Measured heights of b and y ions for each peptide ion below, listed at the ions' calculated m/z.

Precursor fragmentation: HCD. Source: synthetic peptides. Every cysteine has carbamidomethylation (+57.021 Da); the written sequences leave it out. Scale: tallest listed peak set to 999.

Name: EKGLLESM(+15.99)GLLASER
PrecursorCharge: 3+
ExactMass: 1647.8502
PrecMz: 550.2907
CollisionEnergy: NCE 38
mz_array: [175.1190, 258.1448, 288.1610, 304.1616, 315.1663, 391.1936, 428.2504, 462.2307, 481.2366, 541.3344, 575.3148, 670.3770, 688.3988, 745.4203, 757.4091, 892.4557, 904.4445, 961.4659, 979.4877, 1074.5499]
intensity_array: [269, 51, 11, 35, 26, 251, 31, 765, 10, 30, 999, 31, 95, 358, 26, 9, 8, 58, 11, 12]
annotation: ["y1", "b2", "y5^2+", "y2", "b3", "y3", "b4", "y4", "b9^2+", "b5", "y5", "b6", "y6", "y7", "b7", "y8", "b8", "b9", "y9", "b10"]

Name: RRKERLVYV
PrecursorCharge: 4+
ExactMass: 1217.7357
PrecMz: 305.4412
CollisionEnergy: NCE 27
mz_array: [118.0863, 242.8209, 280.5156, 313.2095, 313.5384, 363.7277, 367.8929, 420.2697, 469.8040]
intensity_array: [146, 271, 393, 304, 999, 108, 551, 100, 413]
annotation: ["y1", "b5^3+", "b6^3+", "b2", "b7^3+", "b5^2+", "b8^3+", "b6^2+", "b7^2+"]

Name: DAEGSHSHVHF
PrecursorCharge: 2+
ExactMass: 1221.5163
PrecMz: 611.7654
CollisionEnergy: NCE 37
mz_array: [166.0863, 187.0713, 303.1452, 316.1139, 373.1354, 382.1854, 402.2136, 411.1623, 454.2121, 518.7334, 529.2260, 539.2725, 554.2520, 597.2263, 626.3045, 684.2584, 763.3634, 821.3173, 850.3954, 907.4169, 920.3857, 1036.4595]
intensity_array: [82, 403, 999, 67, 38, 64, 90, 54, 154, 29, 46, 107, 45, 60, 146, 170, 72, 376, 53, 143, 256, 55]
annotation: ["y1", "b2", "y2", "b3", "b4", "y6^2+", "y3", "b8^2+", "y8^2+", "y9^2+", "b10^2+", "y4", "y10^2+", "b6", "y5", "b7", "y6", "b8", "y7", "y8", "b9", "y9"]

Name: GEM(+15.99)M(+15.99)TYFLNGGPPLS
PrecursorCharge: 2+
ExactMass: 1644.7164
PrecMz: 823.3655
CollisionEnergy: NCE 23
mz_array: [219.1339, 316.1867, 334.1067, 413.2395, 470.2609, 481.1421, 527.2824, 582.1898, 641.3253, 745.2531, 754.4094, 892.3215, 901.4778, 1005.4056, 1064.5411, 1119.4485, 1165.5887, 1176.4700, 1233.4915, 1330.5442]
intensity_array: [13, 117, 80, 999, 116, 101, 307, 137, 474, 411, 558, 346, 673, 308, 119, 161, 50, 42, 196, 27]
annotation: ["y2", "y3", "b3", "y4", "y5", "b4", "y6", "b5", "y7", "b6", "y8", "b7", "y9", "b8", "y10", "b9", "y11", "b10", "b11", "b12"]

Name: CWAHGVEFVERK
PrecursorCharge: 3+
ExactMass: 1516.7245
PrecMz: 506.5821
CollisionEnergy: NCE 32
mz_array: [147.1128, 266.1661, 278.1103, 303.2139, 306.6210, 339.7003, 347.1172, 356.1552, 418.1544, 420.6765, 432.2565, 482.2665, 531.3250, 550.7960, 555.2133, 586.3146, 612.2347, 678.3933, 711.3032, 807.4359, 840.3458, 906.5043, 963.5258, 987.4141]
intensity_array: [999, 157, 267, 170, 236, 252, 106, 122, 104, 231, 546, 150, 786, 461, 80, 648, 228, 792, 143, 597, 246, 75, 407, 85]
annotation: ["y1", "y4^2+", "b4^2+", "y2", "b5^2+", "y5^2+", "b2", "b6^2+", "b3", "b7^2+", "y3", "y8^2+", "y4", "y9^2+", "b4", "y10^2+", "b5", "y5", "b6", "y6", "b7", "y7", "y8", "b8"]

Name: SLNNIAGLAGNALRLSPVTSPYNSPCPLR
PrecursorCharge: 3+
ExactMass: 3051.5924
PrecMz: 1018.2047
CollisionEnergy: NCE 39
mz_array: [175.1190, 201.1234, 315.1663, 385.2558, 429.2092, 642.3392, 729.3712, 843.4141, 1006.4775, 1014.5384, 1100.0706, 1103.5303, 1135.5891, 1190.5623, 1192.1312, 1220.6420, 1256.1605, 1291.6100, 1312.7025, 1369.7240, 1487.7311, 1574.7632]
intensity_array: [982, 570, 186, 292, 149, 435, 398, 167, 133, 115, 436, 395, 405, 182, 138, 795, 999, 261, 221, 199, 377, 144]
annotation: ["y1", "b2", "b3", "y3", "b4", "y5", "y6", "y7", "y8", "y18^2+", "y20^2+", "y9", "y21^2+", "y10", "y22^2+", "y23^2+", "y24^2+", "y11", "y25^2+", "y26^2+", "y13", "y14"]

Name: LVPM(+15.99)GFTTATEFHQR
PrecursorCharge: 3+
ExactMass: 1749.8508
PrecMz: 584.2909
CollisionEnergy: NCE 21
mz_array: [175.1190, 213.1598, 294.1561, 303.1775, 409.2012, 440.2365, 444.7198, 545.7675, 587.3049, 619.3016, 647.8124, 716.3475, 721.3301, 769.8564, 817.3951, 819.3907, 888.4323, 989.4799, 1090.5276, 1294.6174]
intensity_array: [4, 183, 5, 7, 7, 6, 3, 3, 16, 6, 34, 8, 22, 999, 9, 3, 3, 3, 3, 3]
annotation: ["y1", "b2", "y4^2+", "y2", "y6^2+", "y3", "y7^2+", "y9^2+", "y4", "y10^2+", "y11^2+", "y5", "y12^2+", "y13^2+", "y6", "y14^2+", "y7", "y8", "y9", "y11"]